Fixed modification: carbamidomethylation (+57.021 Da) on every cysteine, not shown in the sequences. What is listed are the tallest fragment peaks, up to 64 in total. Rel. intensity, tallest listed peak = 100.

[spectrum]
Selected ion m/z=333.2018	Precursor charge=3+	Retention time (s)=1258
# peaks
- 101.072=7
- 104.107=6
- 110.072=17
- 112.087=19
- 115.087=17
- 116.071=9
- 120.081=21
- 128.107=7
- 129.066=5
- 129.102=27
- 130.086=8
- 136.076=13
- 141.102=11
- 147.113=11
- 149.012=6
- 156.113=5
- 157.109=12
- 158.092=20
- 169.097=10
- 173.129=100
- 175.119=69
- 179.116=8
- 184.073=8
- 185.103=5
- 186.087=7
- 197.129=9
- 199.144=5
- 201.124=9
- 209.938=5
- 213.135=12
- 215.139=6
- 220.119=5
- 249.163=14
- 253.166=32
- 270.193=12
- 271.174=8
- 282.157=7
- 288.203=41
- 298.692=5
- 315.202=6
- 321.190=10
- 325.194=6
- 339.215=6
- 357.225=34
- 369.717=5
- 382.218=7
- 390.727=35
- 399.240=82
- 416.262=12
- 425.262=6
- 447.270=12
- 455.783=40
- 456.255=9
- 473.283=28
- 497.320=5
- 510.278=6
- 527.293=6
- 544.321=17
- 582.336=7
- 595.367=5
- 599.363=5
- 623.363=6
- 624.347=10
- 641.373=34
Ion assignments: imm. Q (101.072), imm. R-NH3 (112.087), AG internal (129.066), PA-CO internal (141.102), y1-H2O (157.109), y1-NH3 (158.092), PA internal (169.097), a2 (173.129), y1 (175.119), b3++ (179.116), GQ internal (186.087), b2 (201.124), y2-H2O (270.193), y2-NH3 (271.174), y2 (288.203), y6++ (321.190), b3-H2O (339.215), b3 (357.225), RPAG internal (382.218), y7-NH3++ (390.727), y7++ (399.240), y3 (416.262), y8-NH3++ (447.270), y8++ (455.783), y4-NH3 (456.255), y4 (473.283), y5-NH3 (527.293), y5 (544.321), b6 (582.336), y6-NH3 (624.347), y6 (641.373)
Sequence: SLRPAGQLR - 99%
PTMs: none | Calculated monoisotopic mass: 996.5829 Da | Precursor mass error: +0.7 ppm | Share of listed intensity explained: 69% | Bond coverage: 8 of 8 | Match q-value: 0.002 | Neutral mass: 996.584 Da | Order not fixed by the main ion series: none

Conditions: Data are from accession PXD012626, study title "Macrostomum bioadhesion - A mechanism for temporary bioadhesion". The sample under study is from Macrostomum lignano. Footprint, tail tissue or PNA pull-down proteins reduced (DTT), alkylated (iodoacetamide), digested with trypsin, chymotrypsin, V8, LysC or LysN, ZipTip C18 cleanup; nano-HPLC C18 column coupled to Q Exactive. Sample details: strain: DV1. Proteolytic enzyme: trypsin. These are HCD spectra acquired on Q Exactive.